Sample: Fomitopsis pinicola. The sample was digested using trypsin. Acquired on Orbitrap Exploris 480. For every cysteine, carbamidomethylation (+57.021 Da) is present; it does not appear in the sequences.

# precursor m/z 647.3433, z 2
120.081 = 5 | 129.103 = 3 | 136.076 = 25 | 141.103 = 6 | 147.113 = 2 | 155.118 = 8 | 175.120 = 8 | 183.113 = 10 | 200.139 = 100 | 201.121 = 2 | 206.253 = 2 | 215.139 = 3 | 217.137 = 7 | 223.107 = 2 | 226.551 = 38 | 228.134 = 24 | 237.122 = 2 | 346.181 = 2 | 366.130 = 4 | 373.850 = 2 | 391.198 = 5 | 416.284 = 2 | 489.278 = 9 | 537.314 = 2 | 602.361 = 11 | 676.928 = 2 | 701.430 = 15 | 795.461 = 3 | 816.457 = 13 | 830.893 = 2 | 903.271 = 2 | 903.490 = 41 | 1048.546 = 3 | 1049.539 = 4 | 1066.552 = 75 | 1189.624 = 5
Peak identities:
y1 +R	175.12
y4 +SNL	489.28
y5 +L	602.36
y6 +V	701.43
y7 +D	816.46
y8 +S	903.49
y9 +Y	1066.55
b2 +NI	228.13
b3 +Y	391.20
y9-H2O	1048.55
a2	200.14
internal LS-H2O	183.11
internal LS	201.12
internal YSD	366.13
imm Y	136.08
ID: NIYSDVLSNLR (confidence 99%)
Formula: C56H92N16O19; Calculated mass: 1292.6725 Da; Share of listed intensity explained: 77%; Bond coverage: 7 of 10; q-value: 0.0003; Observed mass: 1292.672 Da; Order not fixed by the main ion series: N1-I2, S8-L10